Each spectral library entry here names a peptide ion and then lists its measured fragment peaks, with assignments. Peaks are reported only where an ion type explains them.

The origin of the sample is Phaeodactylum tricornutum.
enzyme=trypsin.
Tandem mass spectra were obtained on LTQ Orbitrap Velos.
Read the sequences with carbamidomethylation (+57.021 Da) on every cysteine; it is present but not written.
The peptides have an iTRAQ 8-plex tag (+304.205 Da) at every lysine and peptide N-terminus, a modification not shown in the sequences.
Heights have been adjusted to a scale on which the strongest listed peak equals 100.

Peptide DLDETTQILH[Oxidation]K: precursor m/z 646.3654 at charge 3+
101.071	21	Imm-Q
102.055	18	Imm-E
110.071	59	Imm-H
302.687	40	y_2++
305.209	27	intact tag
359.232	13	y_3++
420.236	31	b_1
451.314	100	y_1
533.323	23	b_2
604.367	74	y_2
620.351	15	a_3
640.351	18	precursor-H2O+++
648.352	22	b_3
717.455	36	y_3
777.392	24	b_4
830.533	10	y_4
860.427	11	b_5-H2O
878.435	25	b_5
961.480	12	b_6-H2O
979.486	26	b_6
1079.545	11	a_7
1089.544	12	b_7-H2O
1107.539	55	b_7
1220.629	22	b_8
1333.694	14	b_9
Confidence: fairly confident, 90%

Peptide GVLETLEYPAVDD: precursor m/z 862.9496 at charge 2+
102.055	17	Imm-E
136.076	100	Imm-Y
249.072	17	y_2
268.166	27	int. PAV
305.210	30	intact tag
332.160	12	int. YPA
348.136	6	y_3
362.232	35	b_1
383.192	24	int. PAVD
433.306	19	a_2
461.300	62	b_2
516.229	20	y_5
574.381	39	b_3
703.426	50	b_4
776.483	10	a_5
786.464	28	b_5-H2O
804.475	39	b_5
889.563	7	a_6
899.544	8	b_6-H2O
917.554	26	b_6
1018.601	10	a_7
1046.600	50	b_7
1047.605	54	b_7 M+1
1209.655	7	b_8
Confidence: confident, 99%

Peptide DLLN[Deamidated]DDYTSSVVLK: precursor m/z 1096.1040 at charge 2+
136.075	14	Imm-Y
229.119	3	int. LN[Deamidated]
265.116	2	int. YT
305.209	8	intact tag
420.237	100	b_1
451.315	27	y_1
505.324	12	a_2
533.321	32	b_2
564.398	14	y_2
618.412	5	a_3
646.403	22	b_3
663.470	10	y_3
761.430	22	b_4
876.459	16	b_5
936.610	2	y_6
991.486	37	b_6
1154.552	12	b_7
1237.582	6	b_8-H2O
1255.586	6	b_8
1324.594	4	b_9-H2O
1342.628	3	b_9
1411.651	9	b_10-H2O
1429.650	4	b_10
1511.702	4	b_11-NH3
Confidence: confident, 99%